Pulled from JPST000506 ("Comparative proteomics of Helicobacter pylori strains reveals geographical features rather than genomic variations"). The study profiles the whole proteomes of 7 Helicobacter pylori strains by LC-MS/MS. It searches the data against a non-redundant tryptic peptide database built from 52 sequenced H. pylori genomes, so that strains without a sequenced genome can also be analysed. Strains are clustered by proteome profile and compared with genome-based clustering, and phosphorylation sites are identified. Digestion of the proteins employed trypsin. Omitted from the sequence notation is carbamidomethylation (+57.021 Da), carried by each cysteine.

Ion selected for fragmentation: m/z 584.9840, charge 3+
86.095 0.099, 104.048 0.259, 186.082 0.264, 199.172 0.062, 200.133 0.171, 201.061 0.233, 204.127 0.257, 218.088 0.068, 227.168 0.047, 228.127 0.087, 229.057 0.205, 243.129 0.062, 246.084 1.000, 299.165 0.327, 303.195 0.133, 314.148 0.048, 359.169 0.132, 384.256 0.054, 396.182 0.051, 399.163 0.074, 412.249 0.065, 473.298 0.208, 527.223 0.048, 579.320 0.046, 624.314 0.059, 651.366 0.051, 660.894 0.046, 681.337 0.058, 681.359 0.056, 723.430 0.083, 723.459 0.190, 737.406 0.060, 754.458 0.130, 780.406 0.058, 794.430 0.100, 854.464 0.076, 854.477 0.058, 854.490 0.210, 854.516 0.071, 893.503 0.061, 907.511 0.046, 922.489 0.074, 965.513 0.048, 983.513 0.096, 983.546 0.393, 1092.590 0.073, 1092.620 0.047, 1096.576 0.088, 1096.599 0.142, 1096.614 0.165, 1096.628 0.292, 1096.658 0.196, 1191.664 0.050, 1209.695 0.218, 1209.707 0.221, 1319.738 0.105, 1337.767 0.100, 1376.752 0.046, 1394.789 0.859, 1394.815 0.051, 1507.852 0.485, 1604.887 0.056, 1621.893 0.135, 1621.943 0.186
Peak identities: Imm-L/I = 86.10, y4-NH3++ = 200.13, b3 = 359.17, b4-NH3 = 399.16, b5-NH3 = 527.22, precursor-NH3+++ = 579.32, y7 = 723.46, y8 = 854.49, y9-H2O = 965.51, y9 = 983.55, y10 = 1096.61, y11 = 1209.71, y12-H2O = 1319.74, y12 = 1337.77, y13-H2O = 1376.75, y13 = 1394.79, y14 = 1507.85, y15-NH3 = 1604.89, y15 = 1621.89
ID: MNIGQILEMHLGLVGK - confident, 99%
Mods: none
Calculated mass: 1751.9426 Da
Mass error: -7.1 ppm
Share of listed intensity explained: 38%
Source protein: Bifunctional DNA-directed RNA polymerase subunit beta-beta' (rpoBC, O25806)
Location: 1135-1150
Taxon: Helicobacter pylori
Order not fixed by the main ion series: H10-K16